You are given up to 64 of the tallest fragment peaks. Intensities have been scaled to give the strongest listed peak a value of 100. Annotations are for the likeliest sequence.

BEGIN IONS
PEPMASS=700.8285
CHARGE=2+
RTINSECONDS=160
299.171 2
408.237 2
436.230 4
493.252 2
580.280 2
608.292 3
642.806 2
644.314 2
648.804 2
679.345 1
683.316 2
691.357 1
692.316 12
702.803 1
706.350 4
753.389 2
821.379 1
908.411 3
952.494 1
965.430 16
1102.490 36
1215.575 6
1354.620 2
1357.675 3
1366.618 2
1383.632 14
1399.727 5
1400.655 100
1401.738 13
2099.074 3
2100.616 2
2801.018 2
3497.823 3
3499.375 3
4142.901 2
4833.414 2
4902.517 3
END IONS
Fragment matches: y7 (706.350) | y8 +D (821.379) | y9 +S (908.411) | y10 +G (965.430) | y11 +H (1102.490) | y12 +L (1215.575) | y12++ (608.292) | b3 +NAL (299.171) | b4 +H (436.230) | b5 +G (493.252) | b6 +S (580.280) | a4 (408.237) | parent-NH3++ (692.316) | parent (1400.655)
Assignment: NALHGSDSASSAQR (high, 90%)
PTMs: none
Precursor error: -1.1 ppm
Explained intensity: 73%
Cleavages seen: 6 of 13

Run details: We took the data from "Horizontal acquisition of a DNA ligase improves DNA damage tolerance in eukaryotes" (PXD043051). Species sampled: Adineta vaga. The sample: material: whole animal soluble protein extract. The sample was digested using trypsin. The data come from timsTOF Pro.